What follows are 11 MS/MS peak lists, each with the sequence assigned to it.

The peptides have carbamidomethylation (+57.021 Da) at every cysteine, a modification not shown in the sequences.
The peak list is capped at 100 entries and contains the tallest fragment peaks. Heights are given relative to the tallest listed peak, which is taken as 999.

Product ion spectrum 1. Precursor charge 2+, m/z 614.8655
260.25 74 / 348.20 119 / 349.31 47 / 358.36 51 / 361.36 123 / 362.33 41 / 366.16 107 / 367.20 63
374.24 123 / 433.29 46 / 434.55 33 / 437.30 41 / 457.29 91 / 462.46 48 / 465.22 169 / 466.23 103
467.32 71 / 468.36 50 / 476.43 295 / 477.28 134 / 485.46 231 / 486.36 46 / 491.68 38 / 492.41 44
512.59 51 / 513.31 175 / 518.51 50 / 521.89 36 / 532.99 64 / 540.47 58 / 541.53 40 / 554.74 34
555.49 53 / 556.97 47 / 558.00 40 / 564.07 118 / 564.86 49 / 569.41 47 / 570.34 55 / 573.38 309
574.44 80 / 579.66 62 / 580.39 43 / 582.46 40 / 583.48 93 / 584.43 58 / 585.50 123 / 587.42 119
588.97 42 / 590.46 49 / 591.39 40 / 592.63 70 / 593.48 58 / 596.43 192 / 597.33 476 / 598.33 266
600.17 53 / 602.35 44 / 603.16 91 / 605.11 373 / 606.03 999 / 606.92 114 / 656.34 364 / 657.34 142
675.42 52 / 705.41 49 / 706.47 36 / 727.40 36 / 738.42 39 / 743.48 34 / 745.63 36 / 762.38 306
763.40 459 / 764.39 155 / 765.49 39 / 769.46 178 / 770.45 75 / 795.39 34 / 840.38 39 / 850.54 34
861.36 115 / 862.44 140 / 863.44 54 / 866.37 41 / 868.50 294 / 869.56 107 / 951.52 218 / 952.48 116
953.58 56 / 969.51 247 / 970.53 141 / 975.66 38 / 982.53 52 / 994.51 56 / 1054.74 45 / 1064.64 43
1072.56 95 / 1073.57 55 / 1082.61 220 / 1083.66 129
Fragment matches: 260.25 y2, 361.36 y3, 573.38 y5, 862.44 y8, 975.66 y9, 1072.56 y10, 656.34 b6, 769.46 b7, 868.50 b8, 969.51 b9, 485.46 b9++, 1082.61 b10, 437.30 b4-NH3, 850.54 b8-H2O, 951.52 b9-H2O, 1064.64 b10-H2O, 513.31 a5, 606.03 parent-H2O++, 362.33 y3 isotope, 574.44 y5 isotope, 657.34 b6 isotope, 770.45 b7 isotope, 863.44 y8 isotope, 869.56 b8 isotope, 970.53 b9 isotope, 1073.57 y10 isotope, 1083.66 b10 isotope
Proposed sequence: RPISSDLVTIK (prob. 99%)
Chemical formula: C54H97N15O17 | Theoretical neutral mass: 1227.7187 Da | Stretches of unproven order: S4-D6

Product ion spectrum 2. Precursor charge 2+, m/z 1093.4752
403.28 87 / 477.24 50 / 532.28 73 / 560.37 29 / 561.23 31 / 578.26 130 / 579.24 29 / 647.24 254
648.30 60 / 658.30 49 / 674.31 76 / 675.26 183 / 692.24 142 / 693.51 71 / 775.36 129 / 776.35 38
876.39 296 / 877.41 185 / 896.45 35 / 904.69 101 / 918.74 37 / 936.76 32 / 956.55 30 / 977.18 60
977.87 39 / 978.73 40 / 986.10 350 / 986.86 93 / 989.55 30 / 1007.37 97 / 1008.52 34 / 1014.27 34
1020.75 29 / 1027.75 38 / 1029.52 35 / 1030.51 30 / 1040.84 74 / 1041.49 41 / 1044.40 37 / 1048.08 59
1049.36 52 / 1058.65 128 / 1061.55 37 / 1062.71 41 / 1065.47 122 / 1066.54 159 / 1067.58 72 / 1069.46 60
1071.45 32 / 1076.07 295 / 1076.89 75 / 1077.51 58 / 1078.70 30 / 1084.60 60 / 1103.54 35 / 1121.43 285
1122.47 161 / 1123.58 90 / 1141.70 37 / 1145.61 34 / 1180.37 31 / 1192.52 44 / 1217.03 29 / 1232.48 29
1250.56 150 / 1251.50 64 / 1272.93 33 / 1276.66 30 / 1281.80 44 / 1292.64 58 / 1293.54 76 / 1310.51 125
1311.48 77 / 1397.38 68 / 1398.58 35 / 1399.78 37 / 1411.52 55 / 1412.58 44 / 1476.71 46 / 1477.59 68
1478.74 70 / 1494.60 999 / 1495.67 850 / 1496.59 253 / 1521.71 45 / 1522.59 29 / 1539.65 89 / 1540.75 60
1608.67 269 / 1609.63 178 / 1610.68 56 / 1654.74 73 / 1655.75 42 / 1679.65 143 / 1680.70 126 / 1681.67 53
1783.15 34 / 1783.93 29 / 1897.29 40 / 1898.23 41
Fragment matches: 403.28 y3, 532.28 y4, 647.24 y5, 775.36 y6, 876.39 y7, 1007.37 y8, 1121.43 y9, 1250.56 y10, 1494.60 y12, 1608.67 y13, 1679.65 y14, 904.69 y15++, 986.10 y16++, 578.26 b5, 692.24 b6, 1065.47 b9, 1310.51 b11, 1411.52 b12, 1539.65 b13, 1654.74 b14, 1103.54 y9-H2O, 1232.48 y10-H2O, 1477.59 y12-NH3, 674.31 b6-H2O, 675.26 b6-NH3, 1293.54 b11-NH3, 1521.71 b13-H2O, 579.24 b5 isotope, 648.30 y5 isotope, 776.35 y6 isotope, 877.41 y7 isotope, 1008.52 y8 isotope, 1122.47 y9 isotope, 1251.50 y10 isotope, 1311.48 b11 isotope, 1412.58 b12 isotope, 1478.74 y12-NH3 isotope, 1495.67 y12 isotope, 1540.75 b13 isotope, 1609.63 y13 isotope, 1655.75 b14 isotope, 1680.70 y14 isotope
Proposed sequence: SQYQANPFENMTQDEIDR (prob. 99%)
Chemical formula: C91H136N26O35S | Theoretical neutral mass: 2184.9382 Da | Stretches of unproven order: S1-Q2, P7-F8, I16-R18

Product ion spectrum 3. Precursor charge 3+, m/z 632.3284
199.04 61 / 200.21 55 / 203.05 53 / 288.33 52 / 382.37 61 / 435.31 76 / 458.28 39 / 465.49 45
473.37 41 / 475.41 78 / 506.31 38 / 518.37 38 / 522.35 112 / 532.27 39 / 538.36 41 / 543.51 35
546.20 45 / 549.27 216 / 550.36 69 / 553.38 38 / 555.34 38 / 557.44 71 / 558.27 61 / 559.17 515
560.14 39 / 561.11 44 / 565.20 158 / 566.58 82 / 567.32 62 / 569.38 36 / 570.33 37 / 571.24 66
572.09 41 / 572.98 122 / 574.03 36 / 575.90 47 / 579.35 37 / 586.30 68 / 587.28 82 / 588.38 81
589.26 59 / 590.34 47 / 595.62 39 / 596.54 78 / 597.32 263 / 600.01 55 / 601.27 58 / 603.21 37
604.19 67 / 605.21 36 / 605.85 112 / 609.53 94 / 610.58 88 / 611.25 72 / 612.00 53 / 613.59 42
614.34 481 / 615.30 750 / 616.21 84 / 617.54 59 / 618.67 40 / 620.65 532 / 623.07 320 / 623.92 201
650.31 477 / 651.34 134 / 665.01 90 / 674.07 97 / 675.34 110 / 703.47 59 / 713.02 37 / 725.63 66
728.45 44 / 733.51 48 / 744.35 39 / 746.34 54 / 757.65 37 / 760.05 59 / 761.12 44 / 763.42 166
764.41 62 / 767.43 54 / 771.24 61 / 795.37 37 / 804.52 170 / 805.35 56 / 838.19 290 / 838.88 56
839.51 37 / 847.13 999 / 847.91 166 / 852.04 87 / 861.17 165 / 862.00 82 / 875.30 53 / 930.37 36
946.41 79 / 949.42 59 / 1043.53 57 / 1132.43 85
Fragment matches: 435.31 y3, 549.27 y4, 650.31 y5, 763.42 y6, 949.42 y7, 847.13 y14++, 203.05 b2, 546.20 b5, 875.30 b8, 946.41 b9, 1132.43 b10, 623.07 b11++, 674.07 b12++, 804.52 b14++, 861.17 b15++, 614.34 b11-H2O++, 665.01 b12-H2O++, 852.04 b15-H2O++, 675.34 b6 or y11++, 550.36 y4 isotope, 651.34 y5 isotope, 764.41 y6 isotope
Proposed sequence: TTPFVEAEAWLTNFLR (prob. 99%)
Chemical formula: C89H131N21O25 | Theoretical neutral mass: 1893.9625 Da | Stretches of unproven order: P3-V5, E6-E8

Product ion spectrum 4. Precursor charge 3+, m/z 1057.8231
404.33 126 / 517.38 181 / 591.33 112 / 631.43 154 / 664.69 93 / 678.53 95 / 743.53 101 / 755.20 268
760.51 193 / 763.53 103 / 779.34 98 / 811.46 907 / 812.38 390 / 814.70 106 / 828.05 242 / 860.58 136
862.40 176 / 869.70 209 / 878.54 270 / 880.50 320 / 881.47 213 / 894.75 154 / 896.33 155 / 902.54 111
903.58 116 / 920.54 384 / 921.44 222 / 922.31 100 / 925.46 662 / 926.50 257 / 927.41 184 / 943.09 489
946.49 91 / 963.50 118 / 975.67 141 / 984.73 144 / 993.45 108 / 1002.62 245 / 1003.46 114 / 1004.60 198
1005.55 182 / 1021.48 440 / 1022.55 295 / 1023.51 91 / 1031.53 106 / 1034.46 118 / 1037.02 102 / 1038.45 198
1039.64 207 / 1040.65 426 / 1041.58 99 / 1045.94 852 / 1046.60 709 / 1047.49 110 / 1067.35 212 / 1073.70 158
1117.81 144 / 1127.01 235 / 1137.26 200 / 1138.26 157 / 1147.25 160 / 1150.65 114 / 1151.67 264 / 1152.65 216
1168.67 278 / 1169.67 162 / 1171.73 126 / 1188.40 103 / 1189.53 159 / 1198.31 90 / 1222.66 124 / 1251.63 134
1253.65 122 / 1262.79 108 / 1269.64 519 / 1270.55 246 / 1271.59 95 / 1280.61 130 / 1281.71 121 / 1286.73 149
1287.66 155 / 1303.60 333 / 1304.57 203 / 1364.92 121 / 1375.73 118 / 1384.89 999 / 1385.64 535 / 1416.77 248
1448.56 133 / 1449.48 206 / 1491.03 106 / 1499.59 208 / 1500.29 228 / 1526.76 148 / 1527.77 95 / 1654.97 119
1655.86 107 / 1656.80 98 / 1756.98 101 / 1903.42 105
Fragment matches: 404.33 y3, 517.38 y4, 631.43 y5, 760.51 y6, 920.54 y7, 1021.48 y8, 1168.67 y9, 1269.64 y10, 1416.77 y11, 591.33 b6, 678.53 b7, 880.50 b9, 1526.76 b15, 1654.97 b17, 828.05 b17++, 878.54 b18++, 1002.62 b20++, 1384.89 b26++, 902.54 y7-H2O, 1150.65 y9-H2O, 1251.63 y10-H2O, 1046.60 b11-H2O, 943.09 b19-H2O++, 1375.73 b26-H2O++, 881.47 b9 isotope, 921.44 y7 isotope, 1022.55 y8 isotope, 1047.49 b11-H2O isotope, 1169.67 y9 isotope, 1270.55 y10 isotope, 1527.77 b15 isotope, 1655.86 b17 isotope
Proposed sequence: VPGSSYSTTPSPTTYGATFTFTCENLQTR (prob. 99%)
Chemical formula: C138H207N35O49S | Theoretical neutral mass: 3170.4503 Da | Stretches of unproven order: V1-Y6, P10-Y15, G16-A17, Q27-R29

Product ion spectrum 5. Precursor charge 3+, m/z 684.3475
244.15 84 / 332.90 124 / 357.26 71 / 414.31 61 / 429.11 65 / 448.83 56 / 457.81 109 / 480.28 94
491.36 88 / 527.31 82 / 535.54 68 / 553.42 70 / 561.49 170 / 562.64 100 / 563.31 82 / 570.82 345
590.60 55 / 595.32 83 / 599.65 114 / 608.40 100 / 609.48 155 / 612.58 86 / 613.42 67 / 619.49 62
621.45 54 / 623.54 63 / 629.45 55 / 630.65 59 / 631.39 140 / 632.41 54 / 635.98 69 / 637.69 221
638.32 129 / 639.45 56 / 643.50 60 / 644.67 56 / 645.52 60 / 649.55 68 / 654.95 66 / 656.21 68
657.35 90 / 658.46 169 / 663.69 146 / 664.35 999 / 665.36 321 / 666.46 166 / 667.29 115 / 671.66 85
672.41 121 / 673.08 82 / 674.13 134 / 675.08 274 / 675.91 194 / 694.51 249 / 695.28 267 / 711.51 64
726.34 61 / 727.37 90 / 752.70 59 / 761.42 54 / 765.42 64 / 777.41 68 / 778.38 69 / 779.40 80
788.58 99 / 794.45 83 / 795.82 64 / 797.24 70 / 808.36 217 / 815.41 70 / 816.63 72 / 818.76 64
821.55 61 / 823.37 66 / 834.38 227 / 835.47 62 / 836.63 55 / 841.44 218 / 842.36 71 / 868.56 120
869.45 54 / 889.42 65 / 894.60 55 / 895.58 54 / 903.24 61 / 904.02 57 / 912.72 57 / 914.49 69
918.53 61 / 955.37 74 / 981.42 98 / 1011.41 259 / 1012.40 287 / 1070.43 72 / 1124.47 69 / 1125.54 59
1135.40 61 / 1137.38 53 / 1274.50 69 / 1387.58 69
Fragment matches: 480.28 y4, 664.35 y6, 332.90 y6++, 777.41 y7, 834.38 y8, 981.42 y9, 491.36 y9++, 808.36 b7, 1070.43 b9, 609.48 b10++, 1274.50 b11, 637.69 b11++, 1387.58 b12, 694.51 b12++, 665.36 y6 isotope, 835.47 y8 isotope
Proposed sequence: LLEHGEEYVFGLPSAYAR (prob. 99%)
Chemical formula: C95H139N23O28 | Theoretical neutral mass: 2050.0160 Da | Stretches of unproven order: L1-E7, Y8-V9, P13-S14, A15-R18

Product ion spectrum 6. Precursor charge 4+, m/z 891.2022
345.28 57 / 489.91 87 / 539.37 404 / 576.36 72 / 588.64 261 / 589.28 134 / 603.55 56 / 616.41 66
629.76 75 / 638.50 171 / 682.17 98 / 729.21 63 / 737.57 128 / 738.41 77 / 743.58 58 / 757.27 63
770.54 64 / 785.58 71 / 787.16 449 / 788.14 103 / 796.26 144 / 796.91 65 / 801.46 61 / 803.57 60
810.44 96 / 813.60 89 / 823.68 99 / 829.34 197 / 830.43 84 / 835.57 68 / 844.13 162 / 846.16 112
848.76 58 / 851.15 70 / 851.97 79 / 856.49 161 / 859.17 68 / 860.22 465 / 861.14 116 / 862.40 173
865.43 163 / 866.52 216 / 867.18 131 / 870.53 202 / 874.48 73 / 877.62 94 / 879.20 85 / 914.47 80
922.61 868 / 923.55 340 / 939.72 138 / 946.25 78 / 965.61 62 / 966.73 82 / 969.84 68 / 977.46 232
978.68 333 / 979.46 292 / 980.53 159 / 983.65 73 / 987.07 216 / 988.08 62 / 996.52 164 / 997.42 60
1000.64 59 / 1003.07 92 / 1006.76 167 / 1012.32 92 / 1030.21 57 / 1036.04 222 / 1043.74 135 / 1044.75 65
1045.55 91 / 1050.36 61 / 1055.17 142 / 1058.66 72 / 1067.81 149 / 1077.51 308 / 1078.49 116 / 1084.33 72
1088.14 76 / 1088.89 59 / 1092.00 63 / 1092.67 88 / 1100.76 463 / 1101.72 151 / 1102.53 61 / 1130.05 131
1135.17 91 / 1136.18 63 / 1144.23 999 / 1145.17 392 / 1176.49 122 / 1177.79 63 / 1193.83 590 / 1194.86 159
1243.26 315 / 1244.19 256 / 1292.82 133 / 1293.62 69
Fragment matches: 737.57 y14++, 787.16 y15++, 922.61 y18++, 1100.76 y21++, 1144.23 y22++, 1193.83 y23++, 796.26 y23+++, 1243.26 y24++, 829.34 y24+++, 1292.82 y25++, 862.40 y25+++, 865.43 b7, 489.91 b8++, 1077.51 b9, 539.37 b9++, 1176.49 b10, 638.50 b11++, 682.17 b12++, 803.57 b14++, 860.22 b15++, 978.68 b8 or y19++, 1078.49 b9 isotope
Proposed sequence: HQNLENELVVVSDQIASIVSQGQALAQSGHFDK (prob. 90%)
Chemical formula: C153H245N45O53 | Theoretical neutral mass: 3560.7859 Da | Protein match: Spectrin beta chain, brain 4 (CGI_10020238, K1QHA2) | Stretches of unproven order: H1-E7, D13-Q14, A16-I18, S20-K33

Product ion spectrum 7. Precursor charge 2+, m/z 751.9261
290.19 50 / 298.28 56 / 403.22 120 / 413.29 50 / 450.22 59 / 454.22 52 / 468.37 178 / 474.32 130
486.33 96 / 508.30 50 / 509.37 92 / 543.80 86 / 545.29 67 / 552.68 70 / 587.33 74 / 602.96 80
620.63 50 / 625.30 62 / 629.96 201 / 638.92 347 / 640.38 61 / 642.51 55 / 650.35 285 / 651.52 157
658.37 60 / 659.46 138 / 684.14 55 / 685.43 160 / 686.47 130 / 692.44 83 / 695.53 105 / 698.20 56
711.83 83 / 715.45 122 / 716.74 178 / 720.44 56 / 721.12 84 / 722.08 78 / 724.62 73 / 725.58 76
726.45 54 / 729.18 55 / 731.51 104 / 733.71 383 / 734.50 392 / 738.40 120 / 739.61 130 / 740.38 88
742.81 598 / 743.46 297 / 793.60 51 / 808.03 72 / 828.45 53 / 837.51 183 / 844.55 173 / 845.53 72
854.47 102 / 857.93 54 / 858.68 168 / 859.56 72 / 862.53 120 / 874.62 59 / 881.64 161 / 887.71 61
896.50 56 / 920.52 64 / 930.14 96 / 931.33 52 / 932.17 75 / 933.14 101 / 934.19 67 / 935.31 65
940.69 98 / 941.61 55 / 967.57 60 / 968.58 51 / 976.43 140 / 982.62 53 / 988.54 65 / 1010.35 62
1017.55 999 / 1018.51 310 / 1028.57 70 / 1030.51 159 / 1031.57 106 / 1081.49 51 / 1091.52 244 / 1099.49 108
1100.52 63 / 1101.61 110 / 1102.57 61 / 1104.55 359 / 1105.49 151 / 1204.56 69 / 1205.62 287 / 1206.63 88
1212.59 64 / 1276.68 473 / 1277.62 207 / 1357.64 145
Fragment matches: 545.29 y5, 692.44 y6, 403.22 y7++, 920.52 y8, 1017.55 y9, 509.37 y9++, 1104.55 y10, 1205.62 y11, 1276.68 y12, 638.92 y12++, 695.53 y13++, 298.28 b3, 486.33 b5, 413.29 y4-NH3, 468.37 b5-H2O, 742.81 parent-H2O++, 1018.51 y9 isotope, 1105.49 y10 isotope, 1206.63 y11 isotope, 1277.62 y12 isotope
Proposed sequence: LIATSPDLFDGILK (prob. 99%)
Chemical formula: C70H115N15O21 | Theoretical neutral mass: 1501.8392 Da | Stretches of unproven order: D10-K14

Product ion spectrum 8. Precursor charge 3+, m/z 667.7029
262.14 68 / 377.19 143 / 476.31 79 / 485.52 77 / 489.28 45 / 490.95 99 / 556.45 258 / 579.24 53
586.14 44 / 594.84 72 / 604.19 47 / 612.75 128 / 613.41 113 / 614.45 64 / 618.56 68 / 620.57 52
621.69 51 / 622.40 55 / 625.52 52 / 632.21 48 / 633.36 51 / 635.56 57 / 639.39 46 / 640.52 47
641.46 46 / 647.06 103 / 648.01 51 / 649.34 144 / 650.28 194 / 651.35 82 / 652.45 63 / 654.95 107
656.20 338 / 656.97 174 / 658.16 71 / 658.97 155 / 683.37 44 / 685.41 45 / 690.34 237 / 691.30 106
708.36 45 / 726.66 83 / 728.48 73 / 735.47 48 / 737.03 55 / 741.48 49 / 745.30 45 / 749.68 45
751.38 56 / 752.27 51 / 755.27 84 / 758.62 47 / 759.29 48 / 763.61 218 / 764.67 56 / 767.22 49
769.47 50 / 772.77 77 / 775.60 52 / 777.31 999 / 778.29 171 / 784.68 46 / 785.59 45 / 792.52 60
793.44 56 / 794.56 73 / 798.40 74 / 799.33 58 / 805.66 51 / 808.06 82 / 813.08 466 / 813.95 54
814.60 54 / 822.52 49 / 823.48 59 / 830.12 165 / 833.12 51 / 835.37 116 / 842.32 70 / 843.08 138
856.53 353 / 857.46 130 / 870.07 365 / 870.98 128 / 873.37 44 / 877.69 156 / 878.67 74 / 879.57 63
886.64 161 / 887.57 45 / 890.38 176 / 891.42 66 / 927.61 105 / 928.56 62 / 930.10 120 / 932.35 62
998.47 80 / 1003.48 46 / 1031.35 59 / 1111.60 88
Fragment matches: 377.19 y3, 476.31 y4, 690.34 y6, 777.31 y7, 890.38 y8, 1003.48 y9, 658.97 y12++, 808.06 y15++, 856.53 y16++, 930.10 y17++, 586.14 b6, 685.41 b7, 798.40 b8, 998.47 b10, 1111.60 b11, 556.45 b11++, 612.75 b12++, 656.20 b13++, 813.08 b16++, 870.07 b17++, 490.95 b10-H2O++, 763.61 b15++ or y14-H2O++, 691.30 y6 isotope, 778.29 y7 isotope, 891.42 y8 isotope
Proposed sequence: AAFPAQVISLILSDVVDDK (prob. 99%)
Chemical formula: C91H149N21O29 | Theoretical neutral mass: 2000.0830 Da | Stretches of unproven order: A5-Q6, S9-L10, D14-V15, D18-K19

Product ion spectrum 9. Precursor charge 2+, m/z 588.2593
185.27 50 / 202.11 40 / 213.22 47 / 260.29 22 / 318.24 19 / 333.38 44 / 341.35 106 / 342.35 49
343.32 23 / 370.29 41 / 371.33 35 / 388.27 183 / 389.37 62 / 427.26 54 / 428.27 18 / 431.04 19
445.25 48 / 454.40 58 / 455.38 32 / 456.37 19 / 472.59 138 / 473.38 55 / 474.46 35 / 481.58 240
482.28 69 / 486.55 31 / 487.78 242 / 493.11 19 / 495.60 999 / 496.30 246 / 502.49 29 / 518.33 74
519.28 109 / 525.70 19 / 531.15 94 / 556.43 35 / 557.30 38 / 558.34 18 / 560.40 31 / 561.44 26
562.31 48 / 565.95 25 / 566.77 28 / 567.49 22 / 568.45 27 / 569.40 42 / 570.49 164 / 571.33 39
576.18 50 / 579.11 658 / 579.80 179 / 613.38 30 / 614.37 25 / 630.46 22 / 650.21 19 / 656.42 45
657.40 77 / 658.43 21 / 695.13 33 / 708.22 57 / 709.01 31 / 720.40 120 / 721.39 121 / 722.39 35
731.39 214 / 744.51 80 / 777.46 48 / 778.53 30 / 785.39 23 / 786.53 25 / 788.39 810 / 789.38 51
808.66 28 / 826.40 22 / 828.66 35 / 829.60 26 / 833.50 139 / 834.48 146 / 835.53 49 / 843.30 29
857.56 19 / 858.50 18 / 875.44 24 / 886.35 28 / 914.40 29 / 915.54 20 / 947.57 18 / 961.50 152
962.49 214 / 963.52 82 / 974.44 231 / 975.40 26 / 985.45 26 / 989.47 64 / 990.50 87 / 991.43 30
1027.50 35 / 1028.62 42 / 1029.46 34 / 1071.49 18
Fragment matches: 519.28 y4, 731.39 y6, 788.39 y7, 974.44 y8, 487.78 y8++, 531.15 y9++, 202.11 b2, 388.27 b3, 445.25 b4, 657.40 b6, 843.30 b7, 1029.46 b9, 427.26 b4-H2O, 826.40 b7-NH3, 579.11 parent-H2O++, 389.37 b3 isotope, 658.43 b6 isotope, 789.38 y7 isotope, 975.40 y8 isotope
Proposed sequence: NSWGPDWGEK (prob. 99%)
Chemical formula: C53H70N14O17 | Theoretical neutral mass: 1174.5043 Da | Stretches of unproven order: P5-D6, G8-E9

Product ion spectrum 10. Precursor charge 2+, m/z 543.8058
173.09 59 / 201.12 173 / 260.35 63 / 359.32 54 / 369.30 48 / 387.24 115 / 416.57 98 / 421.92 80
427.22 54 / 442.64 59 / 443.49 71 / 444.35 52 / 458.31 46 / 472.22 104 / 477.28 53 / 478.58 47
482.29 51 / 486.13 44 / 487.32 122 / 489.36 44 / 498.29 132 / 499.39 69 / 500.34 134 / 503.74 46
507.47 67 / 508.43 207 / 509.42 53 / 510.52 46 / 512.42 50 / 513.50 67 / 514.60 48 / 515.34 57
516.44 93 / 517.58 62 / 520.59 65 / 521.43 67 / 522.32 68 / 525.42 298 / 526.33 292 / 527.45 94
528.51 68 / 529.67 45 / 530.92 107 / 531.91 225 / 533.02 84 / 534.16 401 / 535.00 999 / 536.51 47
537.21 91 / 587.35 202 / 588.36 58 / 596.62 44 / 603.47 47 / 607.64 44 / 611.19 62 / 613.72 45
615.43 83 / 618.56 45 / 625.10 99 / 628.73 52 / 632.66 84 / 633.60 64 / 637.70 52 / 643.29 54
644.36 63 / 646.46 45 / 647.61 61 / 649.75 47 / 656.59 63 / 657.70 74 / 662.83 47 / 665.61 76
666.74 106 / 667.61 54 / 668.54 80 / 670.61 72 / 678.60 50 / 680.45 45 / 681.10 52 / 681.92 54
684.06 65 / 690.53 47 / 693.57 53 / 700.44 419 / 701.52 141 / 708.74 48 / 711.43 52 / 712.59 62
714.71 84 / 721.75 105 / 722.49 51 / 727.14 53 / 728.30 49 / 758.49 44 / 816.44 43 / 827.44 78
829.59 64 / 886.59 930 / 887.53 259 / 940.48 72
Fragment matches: 260.35 y2, 587.35 y5, 700.44 y6, 829.59 y7, 886.59 y8, 508.43 y9++, 201.12 b2, 387.24 b4, 500.34 b5, 615.43 b6, 827.44 b8, 940.48 b9, 482.29 b5-H2O, 173.09 a2, 472.22 y4 or a5, 535.00 parent-H2O++, 588.36 y5 isotope, 701.52 y6 isotope, 887.53 y8 isotope
Proposed sequence: AEGEIDLVLK (prob. 99%)
Chemical formula: C48H83N11O17 | Theoretical neutral mass: 1085.5968 Da | Stretches of unproven order: L7-V8

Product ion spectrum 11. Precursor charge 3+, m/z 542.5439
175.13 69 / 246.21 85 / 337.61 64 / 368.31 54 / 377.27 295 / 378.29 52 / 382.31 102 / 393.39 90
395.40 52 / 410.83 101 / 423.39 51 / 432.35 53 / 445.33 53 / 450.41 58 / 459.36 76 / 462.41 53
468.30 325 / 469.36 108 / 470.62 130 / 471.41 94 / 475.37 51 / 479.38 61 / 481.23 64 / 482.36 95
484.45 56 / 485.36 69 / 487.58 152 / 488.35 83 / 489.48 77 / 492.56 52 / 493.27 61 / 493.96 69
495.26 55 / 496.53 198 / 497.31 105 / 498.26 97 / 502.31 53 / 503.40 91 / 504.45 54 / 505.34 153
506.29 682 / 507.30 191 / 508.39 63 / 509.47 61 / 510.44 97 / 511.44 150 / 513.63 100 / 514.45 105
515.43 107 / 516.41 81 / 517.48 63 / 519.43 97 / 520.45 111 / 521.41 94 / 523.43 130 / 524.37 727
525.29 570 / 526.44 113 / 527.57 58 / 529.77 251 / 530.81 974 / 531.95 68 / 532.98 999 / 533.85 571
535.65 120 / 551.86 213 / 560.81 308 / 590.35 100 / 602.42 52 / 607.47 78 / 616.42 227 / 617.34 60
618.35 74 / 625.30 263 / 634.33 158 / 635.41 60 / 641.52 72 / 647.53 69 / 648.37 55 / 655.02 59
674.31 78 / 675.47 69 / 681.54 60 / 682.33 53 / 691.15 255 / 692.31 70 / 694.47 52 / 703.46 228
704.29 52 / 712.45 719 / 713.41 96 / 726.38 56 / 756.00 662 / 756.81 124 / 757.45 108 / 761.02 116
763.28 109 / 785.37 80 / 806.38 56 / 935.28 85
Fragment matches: 246.21 y2, 377.27 y3, 506.29 y4, 634.33 y5, 806.38 y7, 432.35 y8++, 712.45 y12++, 763.28 b6, 382.31 b6++, 410.83 b7++, 935.28 b8, 468.30 b8++, 560.81 b10++, 625.30 b11++, 726.38 b13++, 674.31 y6-NH3, 551.86 b10-H2O++, 616.42 b11-H2O++ or y5-H2O, 378.29 y3 isotope, 507.30 y4 isotope, 635.41 y5 isotope
Proposed sequence: SDDRCEGDGQEMAR (prob. 90%)
Chemical formula: C59H96N22O28S2 | Theoretical neutral mass: 1624.6206 Da | Protein match: dihydropyrimidinase (CGI_10005185, K1PGY5) | Stretches of unproven order: S1-D2, D3-E6

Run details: Sample species: Magallana gigas. Peptides were generated by digestion with trypsin. Fragment masses are of low resolution, good to about 0.5 m/z.